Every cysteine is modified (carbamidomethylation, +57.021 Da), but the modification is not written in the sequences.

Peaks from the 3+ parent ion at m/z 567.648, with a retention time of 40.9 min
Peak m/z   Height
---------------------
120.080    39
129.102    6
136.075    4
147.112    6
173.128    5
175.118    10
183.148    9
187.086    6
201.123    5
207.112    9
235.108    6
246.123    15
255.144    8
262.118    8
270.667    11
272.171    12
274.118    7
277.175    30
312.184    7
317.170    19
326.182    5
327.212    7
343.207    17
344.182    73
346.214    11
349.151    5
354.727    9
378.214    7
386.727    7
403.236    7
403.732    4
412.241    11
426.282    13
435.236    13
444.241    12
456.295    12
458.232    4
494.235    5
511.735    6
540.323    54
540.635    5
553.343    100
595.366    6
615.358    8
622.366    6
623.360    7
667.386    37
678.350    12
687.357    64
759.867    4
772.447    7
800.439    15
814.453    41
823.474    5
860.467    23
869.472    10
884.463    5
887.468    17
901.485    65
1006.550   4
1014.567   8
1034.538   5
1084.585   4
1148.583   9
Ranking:
1. RAVVNM[Oxidation]ISFNPIAPR - 0.99
Chemical formula: C75H125N23O20S | Bonds covered: 12 of 14 | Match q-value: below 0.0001 | Observed mass: 1699.922 Da | Order taken from the database: R1-V3
Peak assignments: y5 (553.34), b6^2+ (344.18), y8 (901.49), b6 (687.36), b5 (540.32), y7 (814.45), imm F (120.08), y6 (667.39), y5^2+ (277.18), b8 (887.47), y3 (343.21), b7 (800.44), b4 (426.28), b8-18^2+ (435.24), y2 (272.17), b8^2+ (444.24), y4 (456.30), b5^2+ (270.67), y1 (175.12), b10 (1148.58), internal-SF-28 (207.11), internal-FN (262.12), y9 (1014.57), y2-17 (255.14), a7 (772.45), b3 (327.21), b6-64 (623.36), internal-SF (235.11), internal-IS-28 (173.13), b9 (1034.54), y8-17 (884.46), internal-IS (201.12), internal-SFN (349.15), b8-64 (823.47), y3-17 (326.18), b10-64 (1084.59), a9 (1006.55)

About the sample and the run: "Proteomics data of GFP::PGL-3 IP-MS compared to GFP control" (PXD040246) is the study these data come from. Sample from Caenorhabditis elegans. Experimental condition: material: embryos; treatment: heat stress (26 °C); extract: GFP-Trap immunoprecipitation. Digestion of the proteins employed trypsin. MS instrument: Orbitrap Exploris 480 | fragmentation: HCD.